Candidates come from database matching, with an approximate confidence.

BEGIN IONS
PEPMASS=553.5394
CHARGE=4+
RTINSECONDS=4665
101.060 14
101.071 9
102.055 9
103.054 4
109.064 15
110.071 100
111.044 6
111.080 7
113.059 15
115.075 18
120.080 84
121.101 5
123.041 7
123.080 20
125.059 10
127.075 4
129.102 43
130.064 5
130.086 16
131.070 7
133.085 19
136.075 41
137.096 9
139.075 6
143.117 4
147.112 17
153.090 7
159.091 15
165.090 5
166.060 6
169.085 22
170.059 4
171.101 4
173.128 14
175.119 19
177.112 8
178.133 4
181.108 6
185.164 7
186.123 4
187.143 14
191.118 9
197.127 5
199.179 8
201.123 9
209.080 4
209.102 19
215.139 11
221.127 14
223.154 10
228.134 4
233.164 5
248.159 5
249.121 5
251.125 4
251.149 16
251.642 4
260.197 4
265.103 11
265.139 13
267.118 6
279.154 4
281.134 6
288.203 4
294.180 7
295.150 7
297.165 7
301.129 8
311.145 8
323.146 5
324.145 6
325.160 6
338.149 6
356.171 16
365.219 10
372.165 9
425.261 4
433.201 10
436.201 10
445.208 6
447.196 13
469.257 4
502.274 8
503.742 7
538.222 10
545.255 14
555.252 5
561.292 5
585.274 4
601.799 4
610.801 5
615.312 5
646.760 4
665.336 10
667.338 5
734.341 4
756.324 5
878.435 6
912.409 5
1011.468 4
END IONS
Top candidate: FGHIEGDHLTLLNVYHAFK, confident, 99%
Mods: none
Elemental formula: C104H151N27O27
Calculated mass: 2210.1273 Da
Precursor error: +0.6 ppm
Share of listed intensity explained: 41%
Bonds covered: 10 of 18
Taxon: Arabidopsis thaliana
Measured neutral mass: 2210.128 Da
Residues whose order the peaks leave open: F1-D7, T10-L11, N13-V14
Fragment annotation: 110.071: imm H, 120.080: imm F, 129.102: y1-H2O, 136.075: imm Y, 147.112: y1, 130.086: y1-NH3, 356.171: int(HAF), 545.255: b10-H2O 2+, 447.196: b8 2+, 665.336: y5, 365.219: y3, 102.055: imm E, 372.165: int(YHA), 502.274: y4, 294.180: y2, 503.742: b9 2+, 878.435: y7, 324.145: b3-H2O, 667.338: b12 2+, 756.324: b7, 610.801: b11 2+, 601.799: b11-H2O 2+, 251.642: y4 2+

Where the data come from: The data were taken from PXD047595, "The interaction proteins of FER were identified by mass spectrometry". Material from Arabidopsis thaliana was analysed. Proteins were cut into peptides with trypsin. Precursors were fragmented using HCD; instrument: Q Exactive Plus.